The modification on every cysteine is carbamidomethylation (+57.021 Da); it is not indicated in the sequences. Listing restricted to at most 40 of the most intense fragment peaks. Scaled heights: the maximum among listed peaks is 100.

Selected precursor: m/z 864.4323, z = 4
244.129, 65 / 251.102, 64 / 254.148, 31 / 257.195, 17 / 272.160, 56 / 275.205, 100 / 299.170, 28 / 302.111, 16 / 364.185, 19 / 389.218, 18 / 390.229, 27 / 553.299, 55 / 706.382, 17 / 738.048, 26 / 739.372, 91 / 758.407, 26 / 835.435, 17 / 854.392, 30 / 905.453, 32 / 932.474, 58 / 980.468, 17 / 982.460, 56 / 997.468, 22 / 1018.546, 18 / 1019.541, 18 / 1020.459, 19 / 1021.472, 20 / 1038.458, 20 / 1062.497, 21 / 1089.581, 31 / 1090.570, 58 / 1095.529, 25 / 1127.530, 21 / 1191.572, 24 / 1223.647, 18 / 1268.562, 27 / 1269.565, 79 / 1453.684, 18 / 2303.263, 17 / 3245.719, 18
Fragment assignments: 275.205: y2 | 739.372: y5 | 244.129: DK internal | 251.102: SY internal | 272.160: b3 | 982.460: y7 | 553.299: y4 | 254.148: b3-H2O | 1089.581: b10 | 854.392: y6 | 299.170: VQA internal | 390.229: y3 | 1095.529: y8 | 997.468: y16++ | 364.185: SYL internal | 1453.684: y24++ | 1019.541: b9 iso1 | 1018.546: b9 | 1223.647: y9 | 257.195: y2-H2O | 302.111: DW internal
ID: LASYLDKVQALEEANNDLENKIQDWYDKK with an M+1 precursor
ID confidence: 0.90
PTMs: none | Monoisotopic mass: 3452.7100 Da | Intensity explained: 60% | Protein: Keratin, type I cytoskeletal 9 (KRT9, P35527) | Position in protein: 164-192 | Taxon: Homo sapiens | Precursor neutral mass: 3453.700 Da (M+1 peak)

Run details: The biological material was derived from Homo sapiens. Experimental condition: strain: HEK293; material: NOX4 co-immunoprecipitate from cell lysate; treatment: bait: anti-NOX4 antibody; mixed: NOX4 overexpressing versus control HEK293 cells; fraction: gel slice 05. The digest was prepared with trypsin. Fragmented by HCD.